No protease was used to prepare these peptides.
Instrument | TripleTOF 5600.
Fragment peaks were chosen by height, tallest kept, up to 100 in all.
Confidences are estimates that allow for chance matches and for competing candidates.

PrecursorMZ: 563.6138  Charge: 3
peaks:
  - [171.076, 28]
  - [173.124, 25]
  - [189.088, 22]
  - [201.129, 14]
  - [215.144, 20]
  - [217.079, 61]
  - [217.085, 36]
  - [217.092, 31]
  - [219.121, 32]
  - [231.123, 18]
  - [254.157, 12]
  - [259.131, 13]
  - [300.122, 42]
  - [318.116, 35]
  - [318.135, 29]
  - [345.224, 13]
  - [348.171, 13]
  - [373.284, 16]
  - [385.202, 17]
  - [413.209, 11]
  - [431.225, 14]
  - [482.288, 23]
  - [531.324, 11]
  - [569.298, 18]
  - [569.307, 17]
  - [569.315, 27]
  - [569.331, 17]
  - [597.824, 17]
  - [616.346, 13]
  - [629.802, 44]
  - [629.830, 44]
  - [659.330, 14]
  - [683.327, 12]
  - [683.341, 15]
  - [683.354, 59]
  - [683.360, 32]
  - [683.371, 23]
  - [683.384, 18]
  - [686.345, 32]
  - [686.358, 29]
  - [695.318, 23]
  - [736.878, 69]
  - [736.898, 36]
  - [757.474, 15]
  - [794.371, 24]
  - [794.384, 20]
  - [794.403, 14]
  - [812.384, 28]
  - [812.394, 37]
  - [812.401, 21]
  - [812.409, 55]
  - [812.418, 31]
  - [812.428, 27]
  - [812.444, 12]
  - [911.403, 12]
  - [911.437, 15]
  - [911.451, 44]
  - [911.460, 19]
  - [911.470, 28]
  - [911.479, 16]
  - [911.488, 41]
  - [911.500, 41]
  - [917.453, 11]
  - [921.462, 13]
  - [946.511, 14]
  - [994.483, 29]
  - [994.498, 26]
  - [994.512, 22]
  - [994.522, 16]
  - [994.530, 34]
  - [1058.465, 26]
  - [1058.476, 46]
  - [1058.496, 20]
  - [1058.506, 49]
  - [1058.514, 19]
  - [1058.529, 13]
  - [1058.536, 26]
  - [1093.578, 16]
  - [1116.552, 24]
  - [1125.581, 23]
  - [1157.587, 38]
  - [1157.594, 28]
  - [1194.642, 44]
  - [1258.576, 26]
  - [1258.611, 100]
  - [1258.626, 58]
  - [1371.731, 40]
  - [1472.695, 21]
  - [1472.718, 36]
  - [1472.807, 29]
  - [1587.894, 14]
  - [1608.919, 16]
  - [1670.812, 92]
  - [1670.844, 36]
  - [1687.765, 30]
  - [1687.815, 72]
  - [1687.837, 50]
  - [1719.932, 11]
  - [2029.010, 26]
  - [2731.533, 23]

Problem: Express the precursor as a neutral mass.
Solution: 1687.820 Da, the result of (m/z minus 1.00728) times 3.

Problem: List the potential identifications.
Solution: TDTITVM(+15.99)VENSHGLR, 99%

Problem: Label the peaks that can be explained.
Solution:
345.224: y3 +GLR
482.288: y4 +H
569.315: y5 +S
683.360: y6 +N
812.401: y7 +E
911.470: y8 +V
1058.506: y9 +M(+15.99)
1157.587: y10 +V
1258.626: y11 +T
629.802: y11++
1371.731: y12 +I
686.358: y12++
736.878: y13++ +T
794.384: y14++ +D
217.079: b2 +TD
318.135: b3 +T
994.512: y9-CH4SO
1093.578: y10-CH4SO
300.122: b3-H2O
413.209: b4-H2O
189.088: a2

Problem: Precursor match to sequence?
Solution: The calculated m/z is 563.6139, so the error is -0.2 ppm.

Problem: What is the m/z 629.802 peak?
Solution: The m/z 629.802 peak is y11++, meaning the last 11 residues (TVMVENSHGLR), charge 2+.

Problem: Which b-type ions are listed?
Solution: b2 and b3.

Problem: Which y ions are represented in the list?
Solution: y3, y4, y5, y6, y7, y8, y9, y10, y11, y12, y13 and y14.